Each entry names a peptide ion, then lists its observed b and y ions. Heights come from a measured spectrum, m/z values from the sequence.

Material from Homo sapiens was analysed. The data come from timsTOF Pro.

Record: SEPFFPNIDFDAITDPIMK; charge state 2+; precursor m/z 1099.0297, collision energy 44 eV
278.153	23.1 (y2)
461.203	47.1 (b4)
488.290	44.2 (y4)
603.317	46.1 (y5)
608.271	100.0 (b5)
704.365	39.4 (y6)
705.324	35.6 (b6)
817.449	48.1 (y7)
819.367	32.7 (b7)
888.486	51.9 (y8)
932.451	60.6 (b8)
1150.581	8.7 (y10)
1493.695	46.1 (b13)
1589.788	57.7 (y14)

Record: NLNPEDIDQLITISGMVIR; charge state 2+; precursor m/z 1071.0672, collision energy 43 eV
228.134	26.5 (b2)
288.203	38.9 (y2)
342.177	73.4 (b3)
387.271	54.0 (y3)
518.312	25.3 (y4)
568.273	12.7 (b5)
575.333	52.8 (y5)
662.365	100.0 (y6)
683.299	43.2 (b6)
775.449	48.8 (y7)
796.384	40.1 (b7)
876.497	97.9 (y8)
911.411	28.1 (b8)
989.581	74.1 (y9)
1039.469	17.6 (b9)
1102.665	29.6 (y10)
1152.553	22.2 (b10)
1230.724	16.1 (y11)
1265.637	9.9 (b11)
1345.751	19.4 (y12)
1366.685	16.7 (b12)
1458.835	15.7 (y13)
1479.769	9.6 (b13)
1566.801	13.6 (b14)
1573.862	17.0 (y14)

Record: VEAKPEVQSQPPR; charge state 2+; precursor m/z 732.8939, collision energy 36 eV
300.155	64.6 (b3)
369.224	32.0 (y3)
428.250	71.3 (b4)
584.315	42.1 (y5)
654.346	59.6 (b6)
712.374	41.0 (y6)
811.442	52.2 (y7)
940.485	33.2 (y8)
1037.537	100.0 (y9)
1096.563	19.7 (b10)
1165.632	13.5 (y10)
1236.670	22.5 (y11)

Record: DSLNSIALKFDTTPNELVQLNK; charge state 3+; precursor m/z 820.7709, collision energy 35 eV
261.156	55.3 (y2)
502.298	5.6 (y4)
517.225	42.2 (b5)
527.798	95.0 (y9^2)
601.367	52.2 (y5)
602.814	67.1 (b11^2)
628.846	50.3 (y11^2)
630.309	60.3 (b6)
653.338	71.4 (b12^2)
701.346	49.7 (b7)
714.451	35.4 (y6)
759.894	71.4 (y13^2)
814.430	28.6 (b8)
823.941	46.6 (y14^2)
843.493	50.3 (y7)
873.931	49.7 (b16^2)
880.483	14.3 (y15^2)
916.002	56.5 (y16^2)
930.473	45.3 (b17^2)
957.536	24.2 (y8)
972.544	59.0 (y17^2)
1016.060	39.7 (y18^2)
1054.589	28.6 (y9)
1073.081	23.0 (y19^2)
1155.637	6.2 (y10)
1204.621	100.0 (b11)
1256.684	22.4 (y11)
1406.716	39.1 (b13)

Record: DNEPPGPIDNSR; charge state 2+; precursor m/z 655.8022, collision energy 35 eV
376.194	100.0 (y3)
491.221	34.2 (y4)
553.225	82.6 (b5)
701.358	42.2 (y6)
820.384	26.7 (b8)
935.411	55.9 (b9)
952.485	39.7 (y9)
1049.453	24.8 (b10)

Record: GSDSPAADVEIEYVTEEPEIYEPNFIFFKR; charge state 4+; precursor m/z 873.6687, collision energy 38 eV
260.088	39.9 (b3)
515.210	51.8 (b6)
597.351	16.1 (y4)
701.274	34.2 (b8)
710.435	46.1 (y5)
737.398	43.5 (y11^2)
850.446	100.0 (y13^2)
914.967	48.7 (y14^2)
929.385	23.3 (b10)
971.546	24.9 (y7)
979.488	33.7 (y15^2)
1030.012	55.4 (y16^2)
1042.469	64.7 (b11)
1161.078	5.2 (y18^2)
1171.511	25.4 (b12)
1334.575	20.2 (b13)
1360.705	33.7 (y10)

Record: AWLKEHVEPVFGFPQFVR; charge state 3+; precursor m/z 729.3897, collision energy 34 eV
258.124	63.5 (b2)
323.687	70.7 (y5^2)
397.221	82.0 (y6^2)
497.261	46.7 (b8^2)
545.788	58.1 (b9^2)
549.314	44.9 (y4)
595.322	70.1 (b10^2)
597.327	100.0 (y10^2)
646.367	62.3 (y5)
668.856	67.1 (b11^2)
765.404	24.5 (b6)
793.436	14.4 (y6)
850.457	44.9 (y7)
864.473	44.3 (b7)
908.481	49.1 (y15^2)
956.991	67.1 (b16^2)
965.023	34.7 (y16^2)
993.515	37.7 (b8)
997.525	25.1 (y8)
1090.568	7.2 (b9)
1096.594	22.8 (y9)

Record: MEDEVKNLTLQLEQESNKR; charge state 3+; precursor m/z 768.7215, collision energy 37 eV
376.117	65.5 (b3)
504.289	84.5 (y4)
505.160	72.4 (b4)
604.228	38.8 (b5)
622.833	67.2 (y10^2)
633.331	69.8 (y5)
651.324	97.4 (b11^2)
673.357	34.5 (y11^2)
761.390	100.0 (y6)
850.968	95.7 (y14^2)
890.433	19.0 (y7)
959.450	61.2 (b8)
965.024	77.6 (y16^2)
1003.517	69.8 (y8)
1022.537	87.1 (y17^2)
1060.498	67.2 (b9)
1087.058	72.4 (y18^2)
1131.575	24.1 (y9)
1244.659	36.2 (y10)
1543.767	40.5 (b13)

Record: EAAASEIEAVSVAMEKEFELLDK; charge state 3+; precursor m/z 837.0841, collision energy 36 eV
272.124	67.2 (b3)
343.161	100.0 (b4)
854.945	49.6 (y15^2)
893.461	54.9 (y7)
919.466	76.1 (y16^2)
976.008	85.0 (y17^2)
1040.530	78.8 (y18^2)
1084.046	22.1 (y19^2)
1119.564	48.7 (y20^2)
1190.601	85.0 (y22^2)

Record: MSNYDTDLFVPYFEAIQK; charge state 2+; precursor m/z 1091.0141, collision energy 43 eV
275.171	77.8 (y2)
388.255	85.8 (y3)
459.293	87.9 (y4)
496.186	93.9 (b4)
611.213	74.8 (b5)
712.261	59.6 (b6)
735.404	88.9 (y6)
827.288	58.6 (b7)
940.372	52.5 (b8)
995.520	57.6 (y8)
1087.440	72.7 (b9)
1094.588	26.3 (y9)
1186.509	29.3 (b10)
1241.656	100.0 (y10)

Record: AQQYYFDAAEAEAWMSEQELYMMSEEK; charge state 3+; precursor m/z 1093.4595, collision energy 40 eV
276.155	57.3 (y2)
328.162	98.9 (b3)
405.198	75.3 (y3)
491.225	79.8 (b4)
492.230	100.0 (y4)
623.271	96.6 (y5)
654.288	75.3 (b5)
754.311	73.1 (y6)
801.357	70.8 (b6)
817.841	83.1 (y13^2)
917.374	57.3 (y7)
946.399	73.1 (y15^2)
987.421	46.1 (b8)
1058.458	89.9 (b9)
1110.960	89.9 (y18^2)
1159.501	49.4 (y9)
1181.997	70.8 (y20^2)
1187.500	46.1 (b10)
1239.511	64.0 (y21^2)
1287.560	27.0 (y10)
1313.045	74.2 (y22^2)
1503.634	64.0 (y12)